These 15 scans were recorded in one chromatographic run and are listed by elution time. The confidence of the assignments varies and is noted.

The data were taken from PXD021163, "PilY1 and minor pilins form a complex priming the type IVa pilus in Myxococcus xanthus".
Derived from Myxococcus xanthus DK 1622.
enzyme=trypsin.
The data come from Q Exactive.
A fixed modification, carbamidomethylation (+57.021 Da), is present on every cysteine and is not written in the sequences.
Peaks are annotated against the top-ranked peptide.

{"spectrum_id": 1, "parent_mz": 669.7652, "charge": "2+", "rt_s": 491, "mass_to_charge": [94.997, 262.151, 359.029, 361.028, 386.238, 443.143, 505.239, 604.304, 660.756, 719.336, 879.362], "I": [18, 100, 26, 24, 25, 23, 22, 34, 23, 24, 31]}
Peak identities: {"262.151": "y2", "443.143": "b4-NH3", "505.239": "y4", "604.304": "y5", "660.756": "parent-H2O++", "719.336": "y6", "879.362": "y7"}
Leading candidate: QDDTCDVQN[Deamidated]SR
Estimated probability: 99%
Precursor error: +0.4 ppm

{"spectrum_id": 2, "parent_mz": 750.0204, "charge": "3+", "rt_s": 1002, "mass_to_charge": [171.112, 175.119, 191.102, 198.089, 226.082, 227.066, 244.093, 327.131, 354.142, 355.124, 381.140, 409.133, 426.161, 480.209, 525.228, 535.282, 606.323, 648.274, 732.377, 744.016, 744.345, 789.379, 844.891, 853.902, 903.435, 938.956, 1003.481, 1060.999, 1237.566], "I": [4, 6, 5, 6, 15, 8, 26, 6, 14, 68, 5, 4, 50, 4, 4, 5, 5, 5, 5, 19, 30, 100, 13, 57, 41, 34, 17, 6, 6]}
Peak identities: {"171.112": "int AV", "175.119": "y1", "226.082": "b2-H2O", "227.066": "b2-NH3", "244.093": "b2", "354.142": "b3-H2O", "355.124": "b3-NH3", "426.161": "b4-NH3", "525.228": "b5-NH3", "535.282": "y5", "606.323": "y6", "744.016": "parent-H2O+++", "744.345": "parent-NH3+++", "789.379": "y16++", "844.891": "y17-H2O++", "853.902": "y17++", "903.435": "y18++", "938.956": "y19++", "1237.566": "y13"}
Leading candidate: QN[Deamidated]QAVEPSRPSSSGSEASVSSR
Estimated probability: 80%
Not ruled out: QNQ[Deamidated]AVEPSRPSSSGSEASVSSR (prob. 5%)

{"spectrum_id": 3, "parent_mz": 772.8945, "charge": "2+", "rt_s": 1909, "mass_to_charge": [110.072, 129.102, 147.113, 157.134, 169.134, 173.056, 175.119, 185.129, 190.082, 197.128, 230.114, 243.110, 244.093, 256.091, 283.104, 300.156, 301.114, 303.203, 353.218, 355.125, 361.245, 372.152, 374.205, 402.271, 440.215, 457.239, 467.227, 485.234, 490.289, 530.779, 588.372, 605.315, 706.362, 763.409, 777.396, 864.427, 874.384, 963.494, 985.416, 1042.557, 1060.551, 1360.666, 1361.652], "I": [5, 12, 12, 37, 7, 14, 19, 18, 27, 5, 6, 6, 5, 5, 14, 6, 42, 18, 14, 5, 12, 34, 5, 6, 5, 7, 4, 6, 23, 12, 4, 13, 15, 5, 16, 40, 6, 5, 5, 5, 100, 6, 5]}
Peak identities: {"129.102": "y1-H2O", "147.113": "y1", "157.134": "a2", "169.134": "int PV-CO", "173.056": "int DG", "185.129": "b2", "197.128": "int PV", "300.156": "b3", "301.114": "int DGQ", "361.245": "y3", "457.239": "a5", "467.227": "b5-H2O", "485.234": "b5", "490.289": "y4", "530.779": "y10++", "605.315": "y5", "706.362": "y6", "777.396": "y7", "864.427": "y8", "963.494": "y9", "1042.557": "y10-H2O", "1060.551": "y10", "1360.666": "y13"}
Leading candidate: AIDGQPVSATN[Deamidated]ETLK
Estimated probability: 99%
Precursor error: +1.0 ppm

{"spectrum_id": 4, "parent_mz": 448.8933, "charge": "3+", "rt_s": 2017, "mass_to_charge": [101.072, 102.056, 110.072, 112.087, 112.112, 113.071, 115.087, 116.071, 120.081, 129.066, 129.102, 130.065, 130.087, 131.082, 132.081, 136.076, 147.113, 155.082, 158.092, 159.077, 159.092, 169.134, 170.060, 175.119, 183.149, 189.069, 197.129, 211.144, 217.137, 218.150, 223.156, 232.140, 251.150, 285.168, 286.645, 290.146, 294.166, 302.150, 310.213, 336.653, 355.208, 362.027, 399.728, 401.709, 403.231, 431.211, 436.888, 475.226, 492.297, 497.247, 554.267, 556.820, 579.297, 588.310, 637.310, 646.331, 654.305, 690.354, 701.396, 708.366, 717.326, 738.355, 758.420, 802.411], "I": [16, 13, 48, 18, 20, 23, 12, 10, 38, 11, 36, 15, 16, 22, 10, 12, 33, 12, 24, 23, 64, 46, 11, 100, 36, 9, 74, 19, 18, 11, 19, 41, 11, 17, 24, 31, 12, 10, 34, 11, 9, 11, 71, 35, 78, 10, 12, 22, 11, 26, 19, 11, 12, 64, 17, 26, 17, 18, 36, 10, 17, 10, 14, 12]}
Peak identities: {"101.072": "a2", "112.087": "imm. R-NH3", "129.066": "b2", "158.092": "y1-NH3", "159.092": "imm. W", "175.119": "y1", "285.168": "b3", "286.645": "y4-NH3++", "290.146": "y2", "403.231": "y3", "497.247": "b5", "554.267": "b6", "637.310": "b7-H2O", "690.354": "y5", "738.355": "b8-H2O"}
Leading candidate: GARPN[Deamidated]GTTWLDR
Estimated probability: 98%
Precursor error: -0.1 ppm

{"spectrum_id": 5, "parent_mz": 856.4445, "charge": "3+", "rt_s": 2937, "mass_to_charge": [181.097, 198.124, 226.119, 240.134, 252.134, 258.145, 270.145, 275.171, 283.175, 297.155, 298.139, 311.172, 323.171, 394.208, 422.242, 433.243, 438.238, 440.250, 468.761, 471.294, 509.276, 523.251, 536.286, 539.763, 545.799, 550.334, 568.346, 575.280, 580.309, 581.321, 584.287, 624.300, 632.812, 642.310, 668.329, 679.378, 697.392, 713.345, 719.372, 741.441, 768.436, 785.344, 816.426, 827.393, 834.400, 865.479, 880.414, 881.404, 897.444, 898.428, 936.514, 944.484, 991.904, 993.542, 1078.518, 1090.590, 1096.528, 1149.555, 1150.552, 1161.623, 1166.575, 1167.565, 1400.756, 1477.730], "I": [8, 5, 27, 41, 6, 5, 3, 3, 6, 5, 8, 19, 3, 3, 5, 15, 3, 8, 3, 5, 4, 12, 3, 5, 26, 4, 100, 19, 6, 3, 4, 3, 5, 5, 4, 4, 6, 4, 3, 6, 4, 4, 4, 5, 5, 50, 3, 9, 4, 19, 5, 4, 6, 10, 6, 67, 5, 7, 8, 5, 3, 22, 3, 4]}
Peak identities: {"226.119": "int APG", "240.134": "int APA", "252.134": "int APT-H2O", "258.145": "y2-NH3", "270.145": "int APT", "275.171": "y2", "297.155": "int AAPG", "298.139": "int PAE", "311.172": "int APAA", "323.171": "int PGAP", "394.208": "int PGAPA", "422.242": "int PPVQ", "433.243": "y8++", "438.238": "int PTAPA", "468.761": "y9++", "471.294": "y4", "509.276": "int PTAPAA", "523.251": "int PGAPAE", "545.799": "y11++", "568.346": "y5", "581.321": "y12++", "624.300": "b6-H2O", "642.310": "b6", "679.378": "y6-H2O", "697.392": "y6", "713.345": "b7", "827.393": "b8", "865.479": "y8", "880.414": "b9-H2O", "881.404": "b9-NH3", "898.428": "b9", "936.514": "y9", "993.542": "y10", "1078.518": "b11-H2O", "1090.590": "y11", "1096.528": "b11", "1149.555": "b12-H2O", "1150.552": "b12-H2O 13C", "1161.623": "y12", "1167.565": "b12", "1400.756": "y15", "1477.730": "b16"}
Leading candidate: LN[Deamidated]AENVANAPTAPAAAPGAPAEPPVQK
Estimated probability: 50%
Not ruled out: LNAEN[Deamidated]VANAPTAPAAAPGAPAEPPVQK (prob. 45%)
The site of the modification is ambiguous.

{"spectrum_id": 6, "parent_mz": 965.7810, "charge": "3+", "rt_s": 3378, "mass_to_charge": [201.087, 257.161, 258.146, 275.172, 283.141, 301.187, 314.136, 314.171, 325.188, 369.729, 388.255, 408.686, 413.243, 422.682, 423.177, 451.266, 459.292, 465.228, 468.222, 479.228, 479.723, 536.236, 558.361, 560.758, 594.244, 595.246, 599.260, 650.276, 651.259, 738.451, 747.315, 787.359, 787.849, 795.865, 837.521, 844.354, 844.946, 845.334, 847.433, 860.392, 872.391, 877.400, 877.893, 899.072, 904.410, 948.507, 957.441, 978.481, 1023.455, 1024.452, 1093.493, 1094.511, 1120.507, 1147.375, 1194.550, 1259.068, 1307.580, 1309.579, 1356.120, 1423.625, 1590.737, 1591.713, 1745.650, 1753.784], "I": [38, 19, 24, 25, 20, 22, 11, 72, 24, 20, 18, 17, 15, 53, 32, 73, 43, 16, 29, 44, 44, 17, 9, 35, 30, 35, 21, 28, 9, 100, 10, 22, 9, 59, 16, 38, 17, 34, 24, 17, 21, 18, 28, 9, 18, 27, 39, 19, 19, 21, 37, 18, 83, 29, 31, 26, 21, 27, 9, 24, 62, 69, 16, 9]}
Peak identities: {"257.161": "y2-H2O", "258.146": "y2-NH3", "275.172": "y2", "283.141": "int PAN", "388.255": "y3", "413.243": "int EVAL", "459.292": "y4", "558.361": "y5", "650.276": "int PPPEND", "787.359": "y14-H2O++", "787.849": "y14-NH3++", "847.433": "y7", "877.893": "y15++", "904.410": "y24+++", "978.481": "y8", "1093.493": "y9", "1194.550": "y10", "1259.068": "y22++", "1307.580": "y23++", "1309.579": "y11", "1356.120": "y24++", "1423.625": "y12", "1591.713": "y14"}
Leading candidate: AIPPPENDGHIYPANN[Deamidated]TDMCEVALQK
Estimated probability: 65%
Not ruled out: AIPPPEN[Deamidated]DGHIYPANNTDMCEVALQK (prob. 20%); AIPPPENDGHIYPAN[Deamidated]NTDMCEVALQK (prob. 5%)
The site of the modification is ambiguous.

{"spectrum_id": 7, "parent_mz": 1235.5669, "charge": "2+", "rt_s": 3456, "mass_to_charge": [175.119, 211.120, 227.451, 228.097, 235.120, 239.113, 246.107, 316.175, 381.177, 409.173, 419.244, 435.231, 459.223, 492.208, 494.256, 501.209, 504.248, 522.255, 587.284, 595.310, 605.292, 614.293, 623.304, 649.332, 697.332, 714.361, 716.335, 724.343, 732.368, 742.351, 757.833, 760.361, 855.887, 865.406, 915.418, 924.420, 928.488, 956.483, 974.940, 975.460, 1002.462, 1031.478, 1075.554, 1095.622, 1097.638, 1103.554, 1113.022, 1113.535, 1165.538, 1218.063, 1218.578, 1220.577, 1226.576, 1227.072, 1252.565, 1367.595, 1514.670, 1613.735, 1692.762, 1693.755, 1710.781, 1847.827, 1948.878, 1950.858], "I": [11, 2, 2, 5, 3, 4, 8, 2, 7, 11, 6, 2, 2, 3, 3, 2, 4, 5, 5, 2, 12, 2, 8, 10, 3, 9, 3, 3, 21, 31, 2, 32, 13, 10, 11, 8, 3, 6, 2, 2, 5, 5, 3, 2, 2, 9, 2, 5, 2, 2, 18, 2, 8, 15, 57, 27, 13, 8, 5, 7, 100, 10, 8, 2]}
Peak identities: {"175.119": "y1", "211.120": "int TH-CO", "228.097": "b3-H2O", "235.120": "int HP", "239.113": "int TH", "246.107": "b3", "381.177": "a4", "409.173": "b4", "419.244": "y3", "459.223": "int PVFN[Deamidated]", "504.248": "b5-H2O", "522.255": "b5", "595.310": "a6", "605.292": "b6-H2O", "623.304": "b6", "649.332": "y5", "732.368": "a7", "742.351": "b7-H2O", "757.833": "y12++", "760.361": "b7", "855.887": "y14++", "865.406": "y7", "915.418": "y15-H2O++", "924.420": "y15++", "928.488": "a9", "956.483": "b9", "974.940": "y16++", "1002.462": "y8", "1031.478": "y17++", "1075.554": "a10", "1103.554": "b10", "1113.022": "y18++", "1165.538": "y9", "1218.578": "b11", "1226.576": "parent-H2O++", "1227.072": "parent-NH3++", "1252.565": "y10", "1367.595": "y11", "1514.670": "y12", "1613.735": "y13", "1692.762": "b15", "1693.755": "y14-NH3", "1710.781": "y14", "1847.827": "y15", "1948.878": "y16"}
Leading candidate: SSAYLTHPVFN[Deamidated]SYHSETEMLR
Estimated probability: 99%
Precursor error: -3.2 ppm

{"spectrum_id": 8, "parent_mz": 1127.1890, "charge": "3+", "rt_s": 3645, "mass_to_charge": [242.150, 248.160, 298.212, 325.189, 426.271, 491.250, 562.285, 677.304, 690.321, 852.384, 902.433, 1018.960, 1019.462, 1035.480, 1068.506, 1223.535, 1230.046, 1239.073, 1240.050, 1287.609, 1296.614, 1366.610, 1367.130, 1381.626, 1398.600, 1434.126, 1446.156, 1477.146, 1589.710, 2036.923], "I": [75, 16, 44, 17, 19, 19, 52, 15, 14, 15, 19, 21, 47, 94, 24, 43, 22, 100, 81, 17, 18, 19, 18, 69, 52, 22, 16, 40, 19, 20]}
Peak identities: {"242.150": "int LQ", "248.160": "y2", "298.212": "b3", "426.271": "b4", "491.250": "y4", "562.285": "y5", "677.304": "y6", "852.384": "y16++", "902.433": "b9", "1018.960": "y19++", "1019.462": "b20-NH3++", "1035.480": "y9", "1068.506": "y20++", "1223.535": "y11", "1230.046": "y23-H2O++", "1239.073": "y23++", "1381.626": "y13", "1477.146": "y28++", "1589.710": "y15", "2036.923": "y19"}
Leading candidate: LALQSAGM[Oxidation]NPEDVGYINAHGTSTPFNDANETK isolated at M+1
Estimated probability: 80%
Not ruled out: LALQSAGM[Oxidation]N[Deamidated]PEDVGYINAHGTSTPFNDANETK (prob. 10%)
The 1 Da shift has two readings: isotope or deamidation.

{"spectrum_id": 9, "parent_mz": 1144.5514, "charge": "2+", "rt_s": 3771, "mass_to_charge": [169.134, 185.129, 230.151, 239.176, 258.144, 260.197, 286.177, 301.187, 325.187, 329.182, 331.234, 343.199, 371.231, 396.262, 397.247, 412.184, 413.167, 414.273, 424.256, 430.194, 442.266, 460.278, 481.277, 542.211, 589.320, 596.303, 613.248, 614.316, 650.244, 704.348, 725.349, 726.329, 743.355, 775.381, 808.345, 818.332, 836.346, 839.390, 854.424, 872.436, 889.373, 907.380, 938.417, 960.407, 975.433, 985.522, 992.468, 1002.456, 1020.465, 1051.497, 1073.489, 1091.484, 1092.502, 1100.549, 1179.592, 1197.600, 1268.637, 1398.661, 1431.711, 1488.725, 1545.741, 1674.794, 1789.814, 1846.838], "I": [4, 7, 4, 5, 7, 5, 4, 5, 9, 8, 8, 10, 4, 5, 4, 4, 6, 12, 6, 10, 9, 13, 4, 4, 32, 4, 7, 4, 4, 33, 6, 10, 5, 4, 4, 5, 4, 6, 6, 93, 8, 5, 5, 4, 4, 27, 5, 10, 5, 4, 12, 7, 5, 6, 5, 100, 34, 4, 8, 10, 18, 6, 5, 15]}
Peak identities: {"185.129": "b2", "258.144": "int TGV", "260.197": "y2", "286.177": "b3", "325.187": "b4-H2O", "329.182": "int ATGV", "331.234": "y3", "343.199": "b4", "413.167": "int PAN[Deamidated]E", "414.273": "a5", "424.256": "b5-H2O", "442.266": "b5", "460.278": "y4", "481.277": "b6-H2O", "542.211": "int PAN[Deamidated]EE", "589.320": "y5", "596.303": "b7-H2O", "613.248": "int PAN[Deamidated]EEA", "614.316": "b7", "704.348": "y6", "725.349": "b8-H2O", "743.355": "b8", "775.381": "y7", "839.390": "b10-H2O", "854.424": "y8-H2O", "872.436": "y8", "985.522": "y9", "992.468": "a11", "1002.456": "b11-H2O", "1020.465": "b11", "1073.489": "b12-H2O", "1100.549": "y10", "1179.592": "y11-H2O", "1197.600": "y11", "1268.637": "y12", "1398.661": "b15-H2O", "1431.711": "y13", "1488.725": "y14", "1545.741": "y15", "1674.794": "y16", "1789.814": "y17", "1846.838": "y18"}
Leading candidate: LATGVGDEGGYAPDLPAN[Deamidated]EEALK
Estimated probability: 99%
Precursor error: +1.2 ppm

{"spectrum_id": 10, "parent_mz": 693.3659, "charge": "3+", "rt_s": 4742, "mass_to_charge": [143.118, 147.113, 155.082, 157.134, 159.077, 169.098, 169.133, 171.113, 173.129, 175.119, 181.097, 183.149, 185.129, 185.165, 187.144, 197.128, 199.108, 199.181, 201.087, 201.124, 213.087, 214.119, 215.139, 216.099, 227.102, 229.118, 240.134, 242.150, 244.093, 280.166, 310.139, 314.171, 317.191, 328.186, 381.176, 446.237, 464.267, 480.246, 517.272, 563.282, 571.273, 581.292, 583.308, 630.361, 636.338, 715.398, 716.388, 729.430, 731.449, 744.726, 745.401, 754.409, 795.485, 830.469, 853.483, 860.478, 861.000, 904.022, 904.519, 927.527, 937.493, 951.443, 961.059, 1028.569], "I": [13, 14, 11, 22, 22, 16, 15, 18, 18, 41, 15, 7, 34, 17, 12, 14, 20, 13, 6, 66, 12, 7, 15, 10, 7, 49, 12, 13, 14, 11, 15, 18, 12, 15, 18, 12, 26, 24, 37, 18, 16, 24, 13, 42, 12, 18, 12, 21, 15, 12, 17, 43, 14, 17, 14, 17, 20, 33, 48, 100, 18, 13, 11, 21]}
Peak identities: {"143.118": "int AV-CO", "157.134": "int LA-CO", "171.113": "int AV", "175.119": "y1", "181.097": "int TP-H2O", "185.129": "int LA", "199.108": "int TP", "201.087": "int AE", "201.124": "a2", "213.087": "int PN[Deamidated]", "214.119": "int VN", "216.099": "int NE-CO", "227.102": "int EP", "229.118": "b2", "244.093": "int NE", "310.139": "int PPN[Deamidated]", "314.171": "int LAE", "317.191": "y3", "328.186": "b3", "381.176": "int PPN[Deamidated]A", "446.237": "y4", "464.267": "y9++", "480.246": "int PPN[Deamidated]AV", "517.272": "y5", "571.273": "b5", "581.292": "int PPN[Deamidated]AVT", "630.361": "y6", "729.430": "y7", "745.401": "y15-H2O++", "754.409": "y15++", "830.469": "y8", "927.527": "y9", "951.443": "b9", "1028.569": "y10"}
Leading candidate: DLVNEPPN[Deamidated]AVTPTVLAEAAR
Estimated probability: 95%
Precursor error: +3.2 ppm

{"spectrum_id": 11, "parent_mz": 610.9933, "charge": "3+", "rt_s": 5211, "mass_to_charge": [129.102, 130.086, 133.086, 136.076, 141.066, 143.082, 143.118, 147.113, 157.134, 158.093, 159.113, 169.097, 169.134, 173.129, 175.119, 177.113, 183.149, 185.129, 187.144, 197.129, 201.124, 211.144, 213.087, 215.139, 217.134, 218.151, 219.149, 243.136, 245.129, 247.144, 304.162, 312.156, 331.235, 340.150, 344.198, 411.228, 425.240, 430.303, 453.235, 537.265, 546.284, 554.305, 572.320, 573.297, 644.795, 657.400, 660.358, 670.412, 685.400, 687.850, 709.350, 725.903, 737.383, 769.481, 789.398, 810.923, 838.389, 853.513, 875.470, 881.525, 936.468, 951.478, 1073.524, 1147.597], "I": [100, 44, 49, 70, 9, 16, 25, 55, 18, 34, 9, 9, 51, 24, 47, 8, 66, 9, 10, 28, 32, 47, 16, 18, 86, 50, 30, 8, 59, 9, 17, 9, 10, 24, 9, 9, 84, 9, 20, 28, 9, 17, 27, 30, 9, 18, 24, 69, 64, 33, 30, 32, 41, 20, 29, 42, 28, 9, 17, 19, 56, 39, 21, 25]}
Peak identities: {"129.102": "y1-H2O", "130.086": "y1-NH3", "147.113": "y1", "183.149": "a2", "201.124": "y2-NH3", "211.144": "b2", "218.151": "y2", "331.235": "y3", "344.198": "int PFV", "430.303": "y4", "537.265": "y9++", "573.297": "y15+++", "660.358": "y6", "687.850": "y12++", "737.383": "y13++", "789.398": "y7", "810.923": "y14++", "936.468": "y8", "1073.524": "y9"}
Leading candidate: LPFVTSLHFEN[Deamidated]DVLAK
Estimated probability: 95%
Precursor error: +0.9 ppm

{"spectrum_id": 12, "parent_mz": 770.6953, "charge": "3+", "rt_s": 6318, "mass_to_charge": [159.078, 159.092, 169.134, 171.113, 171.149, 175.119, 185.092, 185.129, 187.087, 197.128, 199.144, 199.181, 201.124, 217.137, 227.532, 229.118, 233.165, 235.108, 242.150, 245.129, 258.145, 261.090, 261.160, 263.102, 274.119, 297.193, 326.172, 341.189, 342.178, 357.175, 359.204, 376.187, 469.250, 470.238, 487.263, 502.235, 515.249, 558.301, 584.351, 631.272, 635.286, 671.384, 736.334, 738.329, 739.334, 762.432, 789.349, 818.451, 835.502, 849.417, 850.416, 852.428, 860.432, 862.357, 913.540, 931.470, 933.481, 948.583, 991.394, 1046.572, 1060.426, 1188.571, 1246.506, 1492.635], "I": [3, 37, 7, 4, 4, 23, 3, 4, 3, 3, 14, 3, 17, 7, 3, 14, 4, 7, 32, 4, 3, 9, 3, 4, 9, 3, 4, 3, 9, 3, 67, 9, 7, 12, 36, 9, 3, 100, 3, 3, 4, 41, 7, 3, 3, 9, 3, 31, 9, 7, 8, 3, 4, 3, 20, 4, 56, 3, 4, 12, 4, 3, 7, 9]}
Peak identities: {"159.078": "int TG", "159.092": "imm. W", "175.119": "y1", "185.092": "int PS", "185.129": "int AL", "201.124": "int LD-CO", "229.118": "int LD", "233.165": "int FL-CO", "235.108": "int DF-CO", "242.150": "b3", "261.090": "int ME", "261.160": "int FL", "263.102": "int DF", "274.119": "int SW", "341.189": "y3-H2O", "342.178": "y3-NH3", "359.204": "y3", "376.187": "int LDF", "469.250": "y4-H2O", "470.238": "y4-NH3", "487.263": "y4", "502.235": "b5", "558.301": "y5", "631.272": "b6", "671.384": "y6", "789.349": "b8", "818.451": "y7", "933.481": "y8", "991.394": "b10", "1046.572": "y9", "1060.426": "b11-H2O", "1246.506": "b12-H2O", "1492.635": "b14"}
Leading candidate: GALMEETGN[Deamidated]SSWLDFLAQPSR
Estimated probability: 95%
Precursor error: +0.3 ppm

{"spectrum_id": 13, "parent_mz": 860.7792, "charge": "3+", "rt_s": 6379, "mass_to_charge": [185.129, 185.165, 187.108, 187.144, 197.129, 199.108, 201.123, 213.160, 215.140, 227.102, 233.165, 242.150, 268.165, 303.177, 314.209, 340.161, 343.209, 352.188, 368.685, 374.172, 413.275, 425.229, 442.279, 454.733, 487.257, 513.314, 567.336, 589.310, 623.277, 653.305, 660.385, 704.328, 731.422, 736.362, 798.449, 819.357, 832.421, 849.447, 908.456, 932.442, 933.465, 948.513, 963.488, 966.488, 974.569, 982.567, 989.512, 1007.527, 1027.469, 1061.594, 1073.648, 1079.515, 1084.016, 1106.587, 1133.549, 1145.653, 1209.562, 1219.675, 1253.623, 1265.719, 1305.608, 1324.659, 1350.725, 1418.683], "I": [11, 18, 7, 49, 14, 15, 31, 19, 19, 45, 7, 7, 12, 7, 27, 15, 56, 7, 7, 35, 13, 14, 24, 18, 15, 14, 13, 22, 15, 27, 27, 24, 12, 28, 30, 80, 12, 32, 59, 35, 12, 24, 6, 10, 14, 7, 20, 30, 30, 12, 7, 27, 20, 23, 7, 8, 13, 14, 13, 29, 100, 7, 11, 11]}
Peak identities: {"187.144": "a2", "197.129": "b2-H2O", "215.140": "b2", "340.161": "int PQN", "374.172": "int PEF", "487.257": "int LPEF", "589.310": "y5", "623.277": "int PQNPGE", "653.305": "y11++", "704.328": "y6", "819.357": "y7", "932.442": "y8", "933.465": "b9-NH3", "1079.515": "y9", "1305.608": "y11", "1418.683": "y12"}
Leading candidate: TIPQNPGELLVLPEFIN[Deamidated]DNAQTR
Estimated probability: 90%
Precursor error: -2.9 ppm

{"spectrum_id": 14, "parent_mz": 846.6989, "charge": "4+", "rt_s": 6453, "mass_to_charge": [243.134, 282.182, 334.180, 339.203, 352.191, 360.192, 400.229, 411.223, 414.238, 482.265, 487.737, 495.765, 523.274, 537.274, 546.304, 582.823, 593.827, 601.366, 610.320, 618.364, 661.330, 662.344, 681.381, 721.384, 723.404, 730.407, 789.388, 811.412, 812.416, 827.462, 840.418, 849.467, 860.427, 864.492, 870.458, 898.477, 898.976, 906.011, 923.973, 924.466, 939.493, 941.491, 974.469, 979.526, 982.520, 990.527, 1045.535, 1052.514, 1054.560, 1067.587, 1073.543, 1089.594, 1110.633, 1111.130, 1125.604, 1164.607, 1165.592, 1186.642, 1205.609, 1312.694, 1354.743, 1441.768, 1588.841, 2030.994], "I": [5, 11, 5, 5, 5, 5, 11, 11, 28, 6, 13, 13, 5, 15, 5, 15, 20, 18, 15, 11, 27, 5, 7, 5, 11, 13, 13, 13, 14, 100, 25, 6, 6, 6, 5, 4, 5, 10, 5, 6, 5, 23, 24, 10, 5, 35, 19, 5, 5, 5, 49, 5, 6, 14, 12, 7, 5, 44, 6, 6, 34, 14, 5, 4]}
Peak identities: {"243.134": "int LE", "282.182": "int PAL", "360.192": "int PVY", "411.223": "int PALE", "414.238": "y7++", "482.265": "int PALEA", "487.737": "b8++", "495.765": "y8++", "537.274": "b9++", "546.304": "b4", "593.827": "y10++", "601.366": "y5", "610.320": "int PALEAQ", "661.330": "b5", "721.384": "y13++", "730.407": "y6", "789.388": "b6", "827.462": "y7", "860.427": "b7", "898.477": "b16++", "898.976": "b16++ 13C", "974.469": "b8", "990.527": "y8", "1073.543": "b9", "1089.594": "y9", "1186.642": "y10", "1354.743": "y12", "1441.768": "y13", "1588.841": "y14"}
Leading candidate: LREFN[Deamidated]QANVPALEAQLFSPAPVYPELEIAR
Estimated probability: 98%
Precursor error: +3.1 ppm

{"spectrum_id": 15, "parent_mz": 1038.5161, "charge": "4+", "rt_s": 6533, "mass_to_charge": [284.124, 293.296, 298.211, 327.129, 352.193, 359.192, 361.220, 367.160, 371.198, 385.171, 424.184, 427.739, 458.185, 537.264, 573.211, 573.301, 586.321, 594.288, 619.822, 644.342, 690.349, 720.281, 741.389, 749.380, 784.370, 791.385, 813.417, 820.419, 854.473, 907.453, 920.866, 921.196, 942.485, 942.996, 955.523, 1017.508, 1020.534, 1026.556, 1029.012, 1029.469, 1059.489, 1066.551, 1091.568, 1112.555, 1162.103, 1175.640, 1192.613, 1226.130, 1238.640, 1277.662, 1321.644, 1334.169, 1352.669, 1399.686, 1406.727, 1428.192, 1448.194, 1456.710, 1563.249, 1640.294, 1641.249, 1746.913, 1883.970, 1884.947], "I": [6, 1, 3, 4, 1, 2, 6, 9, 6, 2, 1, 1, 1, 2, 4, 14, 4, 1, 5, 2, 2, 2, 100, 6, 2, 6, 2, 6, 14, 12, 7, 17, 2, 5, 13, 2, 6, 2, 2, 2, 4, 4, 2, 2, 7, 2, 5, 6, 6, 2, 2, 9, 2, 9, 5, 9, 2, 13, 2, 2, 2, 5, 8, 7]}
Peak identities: {"284.124": "int PEG", "327.129": "int GGPD", "361.220": "y3", "371.198": "y7++", "385.171": "int PDAT", "427.739": "y8++", "573.301": "y5", "619.822": "y12++", "644.342": "y6", "741.389": "y7", "854.473": "y8", "942.485": "b17++", "955.523": "y9", "1026.556": "y10", "1112.555": "b20++", "1162.103": "b21++", "1226.130": "b22++", "1238.640": "y12", "1277.662": "y13-H2O", "1334.169": "b24++", "1352.669": "y14", "1399.686": "b25++", "1428.192": "b26++", "1448.194": "b27-NH3++", "1456.710": "b27++", "1746.913": "b16", "1883.970": "b17"}
Leading candidate: SMSTDLRPEGFVTVLLHPGWVQTDMGGPDATLPAPDSVR isolated at M+1
Estimated probability: 90%